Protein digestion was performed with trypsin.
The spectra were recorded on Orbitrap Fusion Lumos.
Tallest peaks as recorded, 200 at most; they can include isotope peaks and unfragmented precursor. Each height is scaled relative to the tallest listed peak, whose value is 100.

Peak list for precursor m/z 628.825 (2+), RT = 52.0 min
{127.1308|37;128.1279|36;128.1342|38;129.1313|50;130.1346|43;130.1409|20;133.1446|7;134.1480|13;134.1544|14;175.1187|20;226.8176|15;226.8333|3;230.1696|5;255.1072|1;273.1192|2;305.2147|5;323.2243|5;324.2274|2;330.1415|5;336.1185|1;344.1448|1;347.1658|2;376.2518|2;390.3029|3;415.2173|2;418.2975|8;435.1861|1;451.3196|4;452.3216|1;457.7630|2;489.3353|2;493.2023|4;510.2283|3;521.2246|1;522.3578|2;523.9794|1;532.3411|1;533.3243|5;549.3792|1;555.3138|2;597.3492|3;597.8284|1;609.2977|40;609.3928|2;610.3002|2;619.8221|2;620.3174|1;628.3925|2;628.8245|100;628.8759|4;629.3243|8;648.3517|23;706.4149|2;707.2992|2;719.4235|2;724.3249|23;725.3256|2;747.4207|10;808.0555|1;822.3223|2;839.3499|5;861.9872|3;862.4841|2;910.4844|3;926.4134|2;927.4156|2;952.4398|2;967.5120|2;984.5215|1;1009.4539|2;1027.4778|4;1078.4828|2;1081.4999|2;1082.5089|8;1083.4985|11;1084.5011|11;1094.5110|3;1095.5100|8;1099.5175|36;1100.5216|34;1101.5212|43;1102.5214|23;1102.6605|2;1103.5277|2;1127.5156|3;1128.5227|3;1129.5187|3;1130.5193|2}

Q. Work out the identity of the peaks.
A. 175.1187 y1 +R | 347.1658 y3 +GD | 510.2283 y4 +Y | 609.2977 y5 +V | 724.3249 y6 +D | 839.3499 y7 +D | 418.2975 b1 +(tmtpro)-L | 533.3243 b2 +D | 648.3517 b3 +D | 747.4207 b4 +V | 910.4844 b5 +Y | 967.5120 b6 +G | 273.1192 y2-NH3 | 330.1415 y3-NH3 | 493.2023 y4-NH3 | 707.2992 y6-NH3 | 822.3223 y7-NH3 | 390.3029 a1 | 719.4235 a4 | 619.8221 p-H2O 2+ | 628.8245 p 2+ | 336.1185 int(YGD) | 435.1861 int(DVYG) | 305.2147 cleaved tag | 127.1308 reporter ion | 128.1279 reporter ion | 128.1342 reporter ion | 129.1313 reporter ion | 130.1346 reporter ion | 130.1409 reporter ion | 133.1446 reporter ion | 134.1480 reporter ion | 134.1544 reporter ion | 610.3002 y5 13C | 629.3243 p 2+ 13C | 725.3256 y6 13C

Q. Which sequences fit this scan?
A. (tmtpro)-LDDVYGDR
How sure: 0.99

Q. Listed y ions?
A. y1, y3, y4, y5, y6 and y7.

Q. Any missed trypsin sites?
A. Missed cleavages: none.

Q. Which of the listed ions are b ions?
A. b1, b2, b3, b4, b5 and b6.